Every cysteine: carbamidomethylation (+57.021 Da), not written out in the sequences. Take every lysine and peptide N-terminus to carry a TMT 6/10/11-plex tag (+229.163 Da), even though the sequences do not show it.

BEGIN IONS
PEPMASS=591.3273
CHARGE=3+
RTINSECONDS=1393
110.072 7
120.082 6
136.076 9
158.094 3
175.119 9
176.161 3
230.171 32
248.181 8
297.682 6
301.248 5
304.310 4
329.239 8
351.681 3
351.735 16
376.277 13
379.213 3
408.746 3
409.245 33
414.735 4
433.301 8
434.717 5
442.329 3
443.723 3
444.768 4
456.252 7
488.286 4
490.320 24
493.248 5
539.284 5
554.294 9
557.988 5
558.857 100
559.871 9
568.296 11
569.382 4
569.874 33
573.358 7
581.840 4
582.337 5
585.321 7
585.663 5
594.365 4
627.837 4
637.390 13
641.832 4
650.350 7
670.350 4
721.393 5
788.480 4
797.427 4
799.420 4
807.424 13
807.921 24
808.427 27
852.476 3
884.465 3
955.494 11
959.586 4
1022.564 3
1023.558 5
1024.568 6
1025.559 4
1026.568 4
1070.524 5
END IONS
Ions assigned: 120.082 -> immonium F, 230.171 -> cleaved tag, 351.735 -> b2^2+, 376.277 -> y1, 409.245 -> b3^2+, 433.301 -> y2, 444.768 -> b4^2+, 488.286 -> b5^2+, 490.320 -> y3, 568.296 -> b6^2+, 585.321 -> precursor-18^3+, 585.663 -> precursor-17^3+, 637.390 -> y4, 641.832 -> b7^2+, 670.350 -> b8^2+, 797.427 -> y5, 884.465 -> y6, 955.494 -> y7, 1070.524 -> y8
Likeliest peptide: KDDASCFGGK
Assignment confidence: almost certain
Modified residues: only the fixed ones; Formula: C68[13C]12H129N16[15N]3O23S; Monoisotopic mass: 1770.9543 Da; Matched intensity: 34%; Precursor neutral mass: 1770.960 Da; Order not fixed by the main ion series: K1-D2

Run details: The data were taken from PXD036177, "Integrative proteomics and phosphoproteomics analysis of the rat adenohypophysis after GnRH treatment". Sampled organism(s): Rattus norvegicus. Sample details: material: adenohypophysis; multiplexed conditions: negative control and GnRH (gonadorelin) treated. Enzymatic digestion was performed using trypsin. The mass spectrometer used was Q Exactive HF, with HCD as the fragmentation method.